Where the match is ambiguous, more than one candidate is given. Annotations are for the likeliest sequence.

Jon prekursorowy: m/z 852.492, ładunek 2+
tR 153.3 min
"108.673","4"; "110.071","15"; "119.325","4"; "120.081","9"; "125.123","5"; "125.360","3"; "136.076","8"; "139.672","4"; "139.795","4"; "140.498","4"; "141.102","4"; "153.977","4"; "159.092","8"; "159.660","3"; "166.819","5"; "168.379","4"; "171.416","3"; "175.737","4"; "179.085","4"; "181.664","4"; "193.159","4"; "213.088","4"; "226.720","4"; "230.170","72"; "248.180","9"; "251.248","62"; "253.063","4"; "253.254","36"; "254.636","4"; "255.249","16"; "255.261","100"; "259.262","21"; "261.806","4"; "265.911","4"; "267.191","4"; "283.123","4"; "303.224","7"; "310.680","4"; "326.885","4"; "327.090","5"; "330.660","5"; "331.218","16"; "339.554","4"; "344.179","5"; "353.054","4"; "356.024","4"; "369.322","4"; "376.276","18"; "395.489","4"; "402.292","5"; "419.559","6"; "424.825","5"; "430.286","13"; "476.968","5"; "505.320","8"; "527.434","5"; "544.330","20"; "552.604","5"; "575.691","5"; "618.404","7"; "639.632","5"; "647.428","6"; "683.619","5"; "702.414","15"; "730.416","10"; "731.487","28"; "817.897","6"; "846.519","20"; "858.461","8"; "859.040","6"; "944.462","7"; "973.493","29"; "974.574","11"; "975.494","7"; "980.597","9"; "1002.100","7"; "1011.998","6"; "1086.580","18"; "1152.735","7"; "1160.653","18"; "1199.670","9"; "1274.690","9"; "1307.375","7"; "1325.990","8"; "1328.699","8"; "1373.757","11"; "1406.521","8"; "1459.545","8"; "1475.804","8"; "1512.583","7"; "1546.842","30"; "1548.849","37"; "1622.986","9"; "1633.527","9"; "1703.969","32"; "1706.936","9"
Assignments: y1 +K(tmt) at 376.276, y2 +E at 505.320, y3 +I at 618.404, y4 +L at 731.487, y5 +D at 846.519, y6 +Q at 974.574, y7 +W at 1160.653, y8 +N at 1274.690, y9 +V at 1373.757, b1 +(tmt)-T at 331.218, b2 +V at 430.286, b3 +N at 544.330, b4 +W at 730.416, b5 +Q at 858.461, b6 +D at 973.493, b7 +L at 1086.580, b8 +I at 1199.670, b9 +E at 1328.699, a1 at 303.224, a2 at 402.292, a4 at 702.414, precursor at 1703.969, W immonium at 159.092, whole tag at 230.170
Hits:
1) (tmt)-TVNWQDLIEK(tmt)	99%
Mods: a TMT 6/10/11-plex tag on the N-terminus and a TMT 6/10/11-plex tag on K10; Elemental formula: C72[13C]8H128N16[15N]2O22; Matched intensity: 38%; Cleavages seen: 9 of 9; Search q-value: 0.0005

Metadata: Taxonomy: Mytilus galloprovincialis. Sample details: run type: fraction series; material: hemocytes; tmt mix: 5 control and 5 Vibrio splendidus infected pools; fraction: high pH fraction 6. Proteins were cut into peptides with trypsin. The experiment used LTQ Orbitrap Elite as its mass spectrometer.